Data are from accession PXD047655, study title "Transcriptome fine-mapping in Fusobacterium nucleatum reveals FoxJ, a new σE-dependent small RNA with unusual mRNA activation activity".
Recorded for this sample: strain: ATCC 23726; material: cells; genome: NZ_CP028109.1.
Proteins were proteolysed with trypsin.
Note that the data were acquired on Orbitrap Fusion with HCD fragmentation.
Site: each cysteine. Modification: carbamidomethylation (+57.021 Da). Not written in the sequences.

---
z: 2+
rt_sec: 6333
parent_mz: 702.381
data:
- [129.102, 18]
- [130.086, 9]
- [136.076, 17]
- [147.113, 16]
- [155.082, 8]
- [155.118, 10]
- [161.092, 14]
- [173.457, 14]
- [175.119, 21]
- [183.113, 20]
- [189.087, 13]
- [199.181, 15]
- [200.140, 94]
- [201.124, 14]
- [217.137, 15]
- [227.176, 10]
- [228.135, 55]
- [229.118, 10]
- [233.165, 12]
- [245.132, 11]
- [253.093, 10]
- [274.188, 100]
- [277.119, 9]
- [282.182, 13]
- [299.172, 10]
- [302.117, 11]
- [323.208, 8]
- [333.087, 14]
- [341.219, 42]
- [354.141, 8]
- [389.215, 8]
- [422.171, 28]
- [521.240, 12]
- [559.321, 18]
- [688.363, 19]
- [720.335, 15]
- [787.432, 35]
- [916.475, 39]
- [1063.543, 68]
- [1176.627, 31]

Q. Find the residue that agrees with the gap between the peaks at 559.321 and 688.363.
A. Taking the difference yields 129.042, in agreement with glutamate (E), residue mass 129.043.

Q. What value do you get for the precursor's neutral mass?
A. From (m/z − 1.00728) × 2 we get 1402.747 Da.

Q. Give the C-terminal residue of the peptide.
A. Arginine [R].

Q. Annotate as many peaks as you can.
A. y_2 = 274.188, a_2 = 200.140, y_9 = 1063.543, b_2 = 228.135, b_3 = 341.219, y_8 = 916.475, y_7 = 787.432, y_10 = 1176.627, y_1 = 175.119, y_6 = 688.363, y_5 = 559.321, LL-CO internal = 199.181, EV-CO internal = 201.124, LL internal = 227.176, EV internal = 229.118, FE internal = 277.119, y_3 = 389.215, b_3-H2O = 323.208

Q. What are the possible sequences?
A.
1. NLLFEVEVADVR (prob. 0.99)

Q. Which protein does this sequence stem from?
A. Peptidyl-prolyl cis-trans isomerase (slyD, D5RCP9), residues 131 to 142.

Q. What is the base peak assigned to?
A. At m/z 274.188 the ion is y_2, which denotes the last 2 residues (VR), charge 1+.

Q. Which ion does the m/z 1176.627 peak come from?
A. mz=1176.627; ion=y_10; description=the last 10 residues (LFEVEVADVR), charge 1+

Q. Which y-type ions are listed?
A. y1, y2, y3, y5, y6, y7, y8, y9 and y10.